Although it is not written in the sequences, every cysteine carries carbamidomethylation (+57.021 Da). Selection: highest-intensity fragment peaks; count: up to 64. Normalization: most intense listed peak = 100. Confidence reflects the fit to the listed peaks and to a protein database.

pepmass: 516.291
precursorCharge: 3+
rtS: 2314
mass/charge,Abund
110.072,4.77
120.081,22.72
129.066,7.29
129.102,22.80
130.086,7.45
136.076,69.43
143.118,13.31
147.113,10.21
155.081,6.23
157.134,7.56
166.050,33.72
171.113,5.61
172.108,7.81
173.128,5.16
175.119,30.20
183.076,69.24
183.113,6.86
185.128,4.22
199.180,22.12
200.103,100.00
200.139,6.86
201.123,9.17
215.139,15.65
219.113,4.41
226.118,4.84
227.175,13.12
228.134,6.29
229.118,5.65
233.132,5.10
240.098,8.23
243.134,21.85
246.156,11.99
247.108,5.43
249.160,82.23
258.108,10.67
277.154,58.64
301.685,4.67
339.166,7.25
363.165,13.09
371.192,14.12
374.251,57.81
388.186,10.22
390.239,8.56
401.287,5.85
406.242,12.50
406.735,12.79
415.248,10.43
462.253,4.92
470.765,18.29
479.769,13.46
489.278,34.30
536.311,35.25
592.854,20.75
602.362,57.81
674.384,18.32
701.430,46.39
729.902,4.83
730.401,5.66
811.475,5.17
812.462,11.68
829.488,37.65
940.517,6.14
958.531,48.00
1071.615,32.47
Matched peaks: 175.119 = y(1) +R | 246.156 = y(2) +A | 374.251 = y(3) +K | 489.278 = y(4) +D | 602.362 = y(5) +L | 301.685 = y(5)^2+ | 701.430 = y(6) +V | 829.488 = y(7) +Q | 415.248 = y(7)^2+ | 958.531 = y(8) +E | 479.769 = y(8)^2+ | 1071.615 = y(9) +L | 536.311 = y(9)^2+ | 592.854 = y(10)^2+ +L | 674.384 = y(11)^2+ +Y | 200.103 = b(2) +AQ | 363.165 = b(3) +Y | 811.475 = y(7)-H2O | 812.462 = y(7)-NH3 | 406.242 = y(7)-H2O^2+ | 406.735 = y(7)-NH3^2+ | 940.517 = y(8)-H2O | 470.765 = y(8)-H2O^2+ | 729.902 = y(12)-NH3^2+ | 183.076 = b(2)-NH3 | 172.108 = a(2) | 199.180 = int. LL-CO | 200.139 = int. KA | 201.123 = int. LD-CO | 215.139 = int. LE-CO | 227.175 = int. LL | 228.134 = int. QV | 229.118 = int. LD | 240.098 = int. EQ-H2O | 243.134 = int. LE | 249.160 = int. YL-CO | 258.108 = int. EQ | 277.154 = int. YL | 371.192 = int. LEQ | 390.239 = int. YLL | 136.076 = Y immonium | 730.401 = y(12)-NH3^2+ isotope
Peptide: AQYLLEQVLDKAR
Conf.: 0.99
Modified residues: none; Elemental formula: C69H115N19O21; Calculated monoisotopic mass: 1545.8515 Da; Intensity explained: 84%; Backbone bonds with an ion: 11 of 12; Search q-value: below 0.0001; Protein match: Pyruvate dehydrogenase E1 component (aceE, B6ELF6); Protein positions: 32-44; Precursor neutral mass: 1545.851 Da

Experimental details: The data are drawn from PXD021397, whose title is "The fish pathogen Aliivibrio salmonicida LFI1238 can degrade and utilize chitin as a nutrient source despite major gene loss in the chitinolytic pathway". organism=Aliivibrio salmonicida LFI1238. Recorded for this sample: strain: LFI1238; medium: minimal medium with 1% beta-chitin as sole carbon source; time: mid-exponential phase. Protease for the digest: trypsin. Measured on Q Exactive (HCD).